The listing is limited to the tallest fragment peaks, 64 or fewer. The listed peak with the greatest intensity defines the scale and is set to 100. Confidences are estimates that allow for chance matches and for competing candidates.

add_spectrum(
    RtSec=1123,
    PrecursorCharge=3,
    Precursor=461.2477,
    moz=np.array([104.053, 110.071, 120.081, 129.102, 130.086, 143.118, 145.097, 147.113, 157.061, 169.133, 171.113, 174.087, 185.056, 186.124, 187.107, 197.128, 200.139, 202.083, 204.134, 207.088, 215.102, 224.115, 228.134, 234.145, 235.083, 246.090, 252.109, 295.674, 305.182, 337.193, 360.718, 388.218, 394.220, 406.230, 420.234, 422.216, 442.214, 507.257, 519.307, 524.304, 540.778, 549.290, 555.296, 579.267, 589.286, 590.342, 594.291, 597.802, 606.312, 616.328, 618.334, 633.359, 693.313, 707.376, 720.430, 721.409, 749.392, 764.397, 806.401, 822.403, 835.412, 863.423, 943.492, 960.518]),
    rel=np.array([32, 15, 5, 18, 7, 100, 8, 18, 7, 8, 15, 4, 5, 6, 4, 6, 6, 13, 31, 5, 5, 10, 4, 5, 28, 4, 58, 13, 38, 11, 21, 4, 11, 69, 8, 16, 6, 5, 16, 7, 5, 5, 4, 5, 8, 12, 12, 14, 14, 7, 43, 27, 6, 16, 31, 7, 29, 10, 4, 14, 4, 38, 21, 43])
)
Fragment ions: 143.12 is a2; 406.23 is y4; 252.11 is int(NH); 618.33 is b6; 960.52 is y9; 863.42 is b8; 305.18 is y3; 104.05 is imm(M); 204.13 is y2; 633.36 is y6; 943.49 is y9-NH3; 147.11 is y1; 129.10 is y1-H2O; 422.22 is b4; 171.11 is b2; 110.07 is imm(H); 597.80 is y11-NH3^2+; 606.31 is y11^2+; 590.34 is a6; 394.22 is a4; 224.12 is int(NH-CO); 764.40 is y7; 169.13 is int(PV-CO); 130.09 is y1-NH3; 616.33 is y6-NH3; 197.13 is int(PV); 186.12 is y2-H2O; 200.14 is int(IN-CO); 442.21 is int(PVMN); 549.29 is y10^2+; 540.78 is y10-NH3^2+; 187.11 is y2-NH3; 246.09 is int(MN); 228.13 is int(IN); 555.30 is int(PVMNI); 388.22 is y4-H2O
Best match: GINHPVMNITTGK, probability 0.99
Modified residues: none
Elemental formula: C59H100N18O18S
Monoisotopic mass: 1380.7184 Da
Share of listed intensity explained: 71%
Backbone bonds with an ion: 10 of 12
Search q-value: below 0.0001
Residues whose order the peaks leave open: G1-I2, P5-V6

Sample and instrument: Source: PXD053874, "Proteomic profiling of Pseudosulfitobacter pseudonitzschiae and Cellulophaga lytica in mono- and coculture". Species in the dataset: Cellulophaga lytica and Pseudosulfitobacter pseudonitzschiae. The protease used was trypsin. Spectra were acquired by HCD fragmentation; the instrument was Orbitrap Exploris 480.